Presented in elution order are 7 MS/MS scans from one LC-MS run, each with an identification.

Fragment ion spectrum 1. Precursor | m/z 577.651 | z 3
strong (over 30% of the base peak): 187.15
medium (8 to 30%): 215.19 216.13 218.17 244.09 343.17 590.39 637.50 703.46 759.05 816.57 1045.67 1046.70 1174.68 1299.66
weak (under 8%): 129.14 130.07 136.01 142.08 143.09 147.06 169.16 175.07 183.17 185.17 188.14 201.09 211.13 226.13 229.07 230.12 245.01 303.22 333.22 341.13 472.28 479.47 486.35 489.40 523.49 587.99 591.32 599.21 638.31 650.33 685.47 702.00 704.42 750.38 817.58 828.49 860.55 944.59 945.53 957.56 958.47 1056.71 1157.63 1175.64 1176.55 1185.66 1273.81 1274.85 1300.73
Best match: TINEVETQILTRDAK
Probability: 99%
Annotated peaks: y1-H2O (129.14), a2 (187.15), b2 (215.19), y2 (218.17), y3 (333.22), y4-NH3 (472.28), y4 (489.40), y9²⁺ (523.49), y10²⁺ (587.99), y5 (590.39), y5 M+1 (591.32), y11²⁺ (637.50), y6-H2O (685.47), y12²⁺ (702.00), y6 (703.46), y6 M+1 (704.42), y13²⁺ (759.05), y7 (816.57), y7 M+1 (817.58), y8 (944.59), y8 M+1 (945.53), y9 (1045.67), y9 M+1 (1046.70), y10-NH3 (1157.63), y10 (1174.68), y10 M+1 (1175.64), y11 (1273.81), y11 M+1 (1274.85)

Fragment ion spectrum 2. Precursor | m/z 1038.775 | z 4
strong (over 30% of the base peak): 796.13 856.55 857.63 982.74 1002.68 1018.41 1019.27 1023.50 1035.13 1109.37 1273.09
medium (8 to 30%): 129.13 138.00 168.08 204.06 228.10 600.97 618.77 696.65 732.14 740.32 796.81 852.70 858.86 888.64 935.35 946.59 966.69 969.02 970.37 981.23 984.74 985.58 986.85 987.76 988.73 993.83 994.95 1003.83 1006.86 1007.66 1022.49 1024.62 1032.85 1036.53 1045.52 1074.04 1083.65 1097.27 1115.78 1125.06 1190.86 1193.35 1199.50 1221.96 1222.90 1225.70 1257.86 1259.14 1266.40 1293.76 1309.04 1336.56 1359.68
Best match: KVHEEEIRELQAQLQEQQVQVEM(ox)DM(ox)SKPDLTAALR
Probability: 90%
Annotated peaks: b2 (228.10), b11²⁺ (696.65), b13²⁺ (796.13), b14²⁺ (852.70), y8 (856.55), b16²⁺ (981.23), y9 (984.74), y18-H2O²⁺ (1023.50), y18²⁺ (1032.85), b17²⁺ (1045.52), b18²⁺ (1109.37), b20²⁺ (1222.90)

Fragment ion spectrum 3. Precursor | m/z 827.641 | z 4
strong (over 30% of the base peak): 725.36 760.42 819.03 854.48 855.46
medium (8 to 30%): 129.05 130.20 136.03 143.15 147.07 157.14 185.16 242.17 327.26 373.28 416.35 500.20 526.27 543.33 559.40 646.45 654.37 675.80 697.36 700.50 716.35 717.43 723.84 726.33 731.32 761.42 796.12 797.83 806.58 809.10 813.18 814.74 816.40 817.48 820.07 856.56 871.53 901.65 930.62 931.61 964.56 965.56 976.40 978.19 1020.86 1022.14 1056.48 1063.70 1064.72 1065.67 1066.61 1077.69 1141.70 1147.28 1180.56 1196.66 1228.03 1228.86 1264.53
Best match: (pyro)-QREEQAEPDGTEEADKSAYLM(ox)GLNSADLLK
Probability: 99%
Annotated peaks: Y immonium (136.03), y1 (147.07), y3 (373.28), b4 (526.27), y5 (559.40), y6 (646.45), b5 (654.37), a6 (697.36), b6 (725.36), b6 M+1 (726.33), y7 (760.42), y7 M+1 (761.42), y23³⁺ (819.03), b7 (854.48), b7 M+1 (855.46), y9 (930.62), y18²⁺ or b18²⁺ (978.19), b9 (1066.61), y10 (1077.69), b21-H2O²⁺ (1180.56)

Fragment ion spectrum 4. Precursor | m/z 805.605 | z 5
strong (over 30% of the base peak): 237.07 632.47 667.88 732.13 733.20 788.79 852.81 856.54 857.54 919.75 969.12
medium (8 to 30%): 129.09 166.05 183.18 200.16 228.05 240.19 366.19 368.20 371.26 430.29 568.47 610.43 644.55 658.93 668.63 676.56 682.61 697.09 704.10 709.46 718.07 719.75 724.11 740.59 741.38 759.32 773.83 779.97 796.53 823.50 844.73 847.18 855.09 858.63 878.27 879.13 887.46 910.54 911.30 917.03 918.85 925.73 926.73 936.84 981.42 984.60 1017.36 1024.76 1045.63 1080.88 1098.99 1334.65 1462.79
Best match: VHEEEIRELQAQLQEQQVQVEM(ox)DM(ox)SKPDLTAALR
Probability: 99%
Annotated peaks: b2 (237.07), b3 (366.19), y4 (430.29), b9²⁺ (568.47), b10²⁺ (632.47), y6 (644.55), b11²⁺ (667.88), b12²⁺ (732.13), y7 (759.32), b13²⁺ (788.79), b14²⁺ (852.81), y15²⁺ or y22³⁺ (855.09), y8 (856.54), y8 M+1 (857.54), b15²⁺ (917.03), y9 (984.60), b11 (1334.65), b12 (1462.79)

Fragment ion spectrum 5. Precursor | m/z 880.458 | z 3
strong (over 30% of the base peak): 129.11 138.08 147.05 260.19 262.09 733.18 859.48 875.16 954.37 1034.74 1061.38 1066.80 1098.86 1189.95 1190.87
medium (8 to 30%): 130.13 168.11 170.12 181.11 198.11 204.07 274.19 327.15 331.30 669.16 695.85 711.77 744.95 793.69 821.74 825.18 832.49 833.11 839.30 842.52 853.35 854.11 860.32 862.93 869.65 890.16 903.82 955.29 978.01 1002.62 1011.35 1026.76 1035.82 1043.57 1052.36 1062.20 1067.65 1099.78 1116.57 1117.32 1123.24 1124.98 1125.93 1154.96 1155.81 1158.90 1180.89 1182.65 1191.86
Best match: NM(ox)EQTIKDLQHRLDEAEQIALK
Probability: 99%
Annotated peaks: y1-H2O (129.11), y1 (147.05), y2 (260.19), b2 (262.09), y3 (331.30), y12²⁺ (711.77), b6 (733.18), y20³⁺ (793.69), y14²⁺ (832.49), y15²⁺ (890.16), y16²⁺ (954.37), b17²⁺ (1034.74), y18²⁺ (1061.38), b18²⁺ (1098.86), y19²⁺ (1124.98), b19²⁺ (1154.96), y20²⁺ (1189.95), b20²⁺ (1190.87)

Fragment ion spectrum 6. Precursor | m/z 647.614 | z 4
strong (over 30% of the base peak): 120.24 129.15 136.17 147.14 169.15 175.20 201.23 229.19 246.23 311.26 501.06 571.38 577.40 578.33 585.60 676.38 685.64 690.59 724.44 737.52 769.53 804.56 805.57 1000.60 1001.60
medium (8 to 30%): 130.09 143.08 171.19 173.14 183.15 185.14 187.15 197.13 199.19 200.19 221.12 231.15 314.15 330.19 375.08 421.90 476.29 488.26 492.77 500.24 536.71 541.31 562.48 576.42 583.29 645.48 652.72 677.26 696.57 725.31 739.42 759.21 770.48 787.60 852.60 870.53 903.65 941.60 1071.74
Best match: VETGILRPGM(ox)VVTFAPVNITTEVK
Probability: 99%
Annotated peaks: F immonium (120.24), y1-H2O (129.15), y1 (147.14), a2 (201.23), b2 (229.19), y2 (246.23), b3 (330.19), y4 (476.29), b5 (500.24), y9²⁺ (501.06), y5 (577.40), y5 M+1 (578.33), b11²⁺ (585.60), b13²⁺ (685.64), y6 (690.59), b14²⁺ (759.21), b7 (769.53), y7 (804.56), y7 M+1 (805.57), y16-H2O²⁺ (852.60), y8 (903.65), y9 (1000.60), y9 M+1 (1001.60), y10 (1071.74)

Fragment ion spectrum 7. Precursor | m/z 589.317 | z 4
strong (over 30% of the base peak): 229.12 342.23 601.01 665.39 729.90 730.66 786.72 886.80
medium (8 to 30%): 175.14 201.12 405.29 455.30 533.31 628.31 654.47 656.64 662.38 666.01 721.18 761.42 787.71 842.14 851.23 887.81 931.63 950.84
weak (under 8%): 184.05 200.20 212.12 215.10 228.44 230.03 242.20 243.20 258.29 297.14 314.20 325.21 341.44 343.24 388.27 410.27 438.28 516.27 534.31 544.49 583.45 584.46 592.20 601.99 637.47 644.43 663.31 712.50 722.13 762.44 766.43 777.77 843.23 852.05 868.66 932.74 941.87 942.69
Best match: NNLLQAELEELRAVVEQTER
Probability: 99%
Annotated peaks: y1 (175.14), a2 (201.12), b2-NH3 (212.12), b2 (229.12), a3 (314.20), b3-NH3 (325.21), b3 (342.23), y3-NH3 (388.27), y3 (405.29), b4 (455.30), y4-NH3 (516.27), y4 (533.31), y4 M+1 (534.31), b5 (583.45), y10²⁺ (601.01), y5-H2O (644.43), b6 (654.47), y11-H2O²⁺ (656.64), y5 (662.38), y5 M+1 (663.31), y11²⁺ (665.39), b12²⁺ (712.50), y12²⁺ (729.90), y6 (761.42), y6 M+1 (762.44), b7-NH3 (766.43), y13²⁺ (786.72), y14-H2O²⁺ (842.14), y14²⁺ (851.23), y15²⁺ (886.80), y8 (931.63), y8 M+1 (932.74), y16²⁺ (950.84)

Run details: Organism: Homo sapiens. Experimental condition: material: endomyocardial biopsy, amyloid-rich microdissected area; clinical group: cardiac amyloidosis; extract: S-Trap tryptic digest. Peptides were generated by digestion with trypsin. Recorded with HCD fragmentation (instrument: Orbitrap Fusion). Fragment tolerance: 0.5 m/z.